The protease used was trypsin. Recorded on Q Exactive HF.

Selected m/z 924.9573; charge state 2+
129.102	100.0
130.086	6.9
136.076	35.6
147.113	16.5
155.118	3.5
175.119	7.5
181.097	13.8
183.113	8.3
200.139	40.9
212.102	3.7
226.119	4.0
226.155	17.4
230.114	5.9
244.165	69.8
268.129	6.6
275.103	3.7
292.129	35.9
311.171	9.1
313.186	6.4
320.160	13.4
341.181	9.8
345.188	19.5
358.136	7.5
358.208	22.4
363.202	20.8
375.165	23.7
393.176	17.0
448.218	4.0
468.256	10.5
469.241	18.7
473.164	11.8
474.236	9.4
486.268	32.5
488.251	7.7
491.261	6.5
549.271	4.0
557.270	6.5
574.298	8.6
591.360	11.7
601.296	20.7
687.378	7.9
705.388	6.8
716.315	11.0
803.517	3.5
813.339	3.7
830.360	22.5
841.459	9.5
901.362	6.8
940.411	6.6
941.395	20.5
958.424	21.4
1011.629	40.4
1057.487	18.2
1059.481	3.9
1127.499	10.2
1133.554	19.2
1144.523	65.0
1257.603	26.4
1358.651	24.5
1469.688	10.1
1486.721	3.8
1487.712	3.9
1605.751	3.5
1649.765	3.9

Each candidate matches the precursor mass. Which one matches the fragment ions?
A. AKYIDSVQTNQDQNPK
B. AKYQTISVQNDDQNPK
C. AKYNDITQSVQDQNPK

Candidate B. Matching b and y ions: 10 for A, 19 for B and 10 for C.

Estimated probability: 99%
Marked peaks: {"y1-H2O": 129.102, "y1-NH3": 130.086, "immonium Y": 136.076, "y1": 147.113, "b2-NH3": 183.113, "b2": 200.139, "int NP": 212.102, "y2-H2O": 226.155, "int QT": 230.114, "y2": 244.165, "int YQ": 292.129, "y3-NH3": 341.181, "b3-H2O": 345.188, "int QND": 358.136, "y3": 358.208, "b3": 363.202, "int YQT-H2O": 375.165, "int YQT": 393.176, "y4-H2O": 468.256, "y4-NH3": 469.241, "int QNDD": 473.164, "b4-NH3": 474.236, "y4": 486.268, "b4": 491.261, "b5-H2O": 574.298, "y5": 601.296, "b6-H2O": 687.378, "b6": 705.388, "y6": 716.315, "y7-NH3": 813.339, "y7": 830.360, "y8-H2O": 940.411, "y8-NH3": 941.395, "y8": 958.424, "y9": 1057.487, "y10-NH3": 1127.499, "y10": 1144.523, "y11": 1257.603, "y12": 1358.651, "y13-NH3": 1469.688, "y13": 1486.721, "y13 M+1": 1487.712, "b14": 1605.751, "y14": 1649.765}